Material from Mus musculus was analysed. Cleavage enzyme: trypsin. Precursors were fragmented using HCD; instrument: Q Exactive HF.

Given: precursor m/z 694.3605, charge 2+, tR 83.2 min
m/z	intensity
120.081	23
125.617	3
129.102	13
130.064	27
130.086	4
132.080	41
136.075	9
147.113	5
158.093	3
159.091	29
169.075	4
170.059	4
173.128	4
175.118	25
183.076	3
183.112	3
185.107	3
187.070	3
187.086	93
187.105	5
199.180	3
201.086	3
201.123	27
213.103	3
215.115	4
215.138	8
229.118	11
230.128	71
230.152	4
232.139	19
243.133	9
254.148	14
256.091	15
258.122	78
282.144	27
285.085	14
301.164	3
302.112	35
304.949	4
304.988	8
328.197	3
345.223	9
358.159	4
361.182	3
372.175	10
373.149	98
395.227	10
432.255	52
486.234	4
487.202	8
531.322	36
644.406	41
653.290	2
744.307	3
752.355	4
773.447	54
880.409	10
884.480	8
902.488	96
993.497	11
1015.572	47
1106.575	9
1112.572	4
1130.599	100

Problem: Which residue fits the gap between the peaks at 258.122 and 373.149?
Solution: Gap of 115.027 observed, consistent with residue mass 115.027 for aspartate (D).

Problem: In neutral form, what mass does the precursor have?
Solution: 1386.706 Da, from (m/z − 1.00728) × 2.

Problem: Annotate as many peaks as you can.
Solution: 175.118 -> y1 +R; 232.139 -> y2 +G; 345.223 -> y3 +L; 432.255 -> y4 +S; 531.322 -> y5 +V; 644.406 -> y6 +L; 773.447 -> y7 +E; 902.488 -> y8 +E; 1015.572 -> y9 +I; 1130.599 -> y10 +D; 258.122 -> b2 +AW; 373.149 -> b3 +D; 486.234 -> b4 +I; 158.093 -> y1-NH3; 215.115 -> y2-NH3; 328.197 -> y3-NH3; 884.480 -> y8-H2O; 230.128 -> a2; 173.128 -> SL-CO internal; 183.112 -> SL-H2O internal; 187.105 -> VS internal; 201.123 -> SL internal; 215.138 -> IE-CO internal; 229.118 -> DI internal; 243.133 -> IE internal; 302.112 -> WD internal; 358.159 -> DIE internal; 372.175 -> IEE internal; 487.202 -> DIEE internal; 159.091 -> imm. W

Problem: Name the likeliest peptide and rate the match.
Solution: AWDIEELVSLGR
Posterior probability: 0.99
Also possible: none

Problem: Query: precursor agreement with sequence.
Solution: From the calculated m/z, 694.3644, an error of -5.7 ppm follows.